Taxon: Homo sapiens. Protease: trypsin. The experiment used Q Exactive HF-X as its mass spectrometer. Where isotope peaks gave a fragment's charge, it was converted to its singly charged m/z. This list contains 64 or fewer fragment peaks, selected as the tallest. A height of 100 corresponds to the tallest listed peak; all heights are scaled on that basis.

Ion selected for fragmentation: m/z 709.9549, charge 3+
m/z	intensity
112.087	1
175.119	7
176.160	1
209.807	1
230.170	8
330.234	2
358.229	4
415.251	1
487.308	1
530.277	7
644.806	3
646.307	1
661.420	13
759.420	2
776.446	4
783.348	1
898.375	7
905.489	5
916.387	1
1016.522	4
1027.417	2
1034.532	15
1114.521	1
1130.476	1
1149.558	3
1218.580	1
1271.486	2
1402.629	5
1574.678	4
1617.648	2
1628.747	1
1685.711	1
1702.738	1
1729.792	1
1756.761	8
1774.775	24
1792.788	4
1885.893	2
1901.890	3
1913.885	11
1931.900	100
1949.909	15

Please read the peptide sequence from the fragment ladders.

The precursor at m/z 709.9549, charge 3+, has a neutral mass of 2126.843 Da.

y series, read from the C-terminus, beginning at water plus a proton (19.018):
y1 175.119: +156.101 = R
y3 661.420: +486.301 = possibly E + K(+229.16)
y4 776.446: +115.026 = D
y5 905.489: +129.043 = E
y6 1034.532: +129.043 = E
y7 1149.558: +115.026 = D
How far from the last y ion to MH+? 978.29 = an unread stretch

We read the b series from the N-terminus, starting from a proton (1.007):
b1 358.229: +357.222 = Q with the terminal +229.16
b2 415.251: +57.022 = G
b3 530.277: +115.026 = D

From b 530.277, y 1149.558 and the neutral mass: 449.02 = an unread stretch

Together the steps give (tmt)-QGD[449.02]DEED[486.301]R, with each open stretch written as its mass.

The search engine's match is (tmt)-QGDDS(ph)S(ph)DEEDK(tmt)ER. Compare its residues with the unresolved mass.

The gap of 449.02 is DS(ph)S(ph), calculated 449.024.
The gap of 486.301 is K(tmt)E, calculated 486.300.
The peptide's calculated mass is 2126.845 Da.

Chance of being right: 99%
Marked peaks: 112.087 Imm-R-NH3; 175.119 y1; 230.170 whole tag; 330.234 a1; 358.229 b1; 415.251 b2; 530.277 b3; 661.420 y3; 759.420 y4-NH3; 776.446 y4; 905.489 y5; 1016.522 y6-H2O; 1034.532 y6; 1149.558 y7; 1218.580 y8-H3PO4